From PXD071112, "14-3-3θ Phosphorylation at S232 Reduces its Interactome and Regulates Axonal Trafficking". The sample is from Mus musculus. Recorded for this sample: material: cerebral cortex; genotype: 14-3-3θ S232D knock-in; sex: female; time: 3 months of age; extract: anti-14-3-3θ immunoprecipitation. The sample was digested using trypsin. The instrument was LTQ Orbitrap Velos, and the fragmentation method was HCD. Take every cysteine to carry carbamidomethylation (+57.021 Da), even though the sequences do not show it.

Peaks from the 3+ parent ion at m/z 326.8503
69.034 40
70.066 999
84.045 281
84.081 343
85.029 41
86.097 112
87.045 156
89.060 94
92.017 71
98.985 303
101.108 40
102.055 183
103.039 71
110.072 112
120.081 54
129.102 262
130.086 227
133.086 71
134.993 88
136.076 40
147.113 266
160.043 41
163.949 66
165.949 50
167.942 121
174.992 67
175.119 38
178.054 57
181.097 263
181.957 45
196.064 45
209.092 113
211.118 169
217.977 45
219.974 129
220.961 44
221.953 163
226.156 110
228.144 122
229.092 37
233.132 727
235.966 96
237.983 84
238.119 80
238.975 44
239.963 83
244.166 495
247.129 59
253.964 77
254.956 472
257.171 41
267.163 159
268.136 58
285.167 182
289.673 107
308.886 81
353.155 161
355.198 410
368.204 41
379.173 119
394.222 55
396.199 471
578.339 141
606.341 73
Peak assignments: [(147.11, "y1"), (244.17, "y2"), (228.14, "b2"), (285.17, "b3"), (396.20, "b4"), (247.13, "b5 2+"), (606.34, "b6"), (129.10, "y1-H2O"), (130.09, "y1-NH3"), (226.16, "y2-H2O"), (355.20, "y3-H2O"), (211.12, "b2-NH3"), (379.17, "b4-NH3"), (257.17, "a3"), (368.20, "a4"), (578.34, "a6"), (70.07, "imm. P"), (84.05, "imm. E-H2O"), (84.08, "imm. K-NH3"), (86.10, "imm. L/I"), (101.11, "imm. K"), (102.06, "imm. E")]
Call: ARGQ(-nh3)PLEPK
How sure: moderate, 75%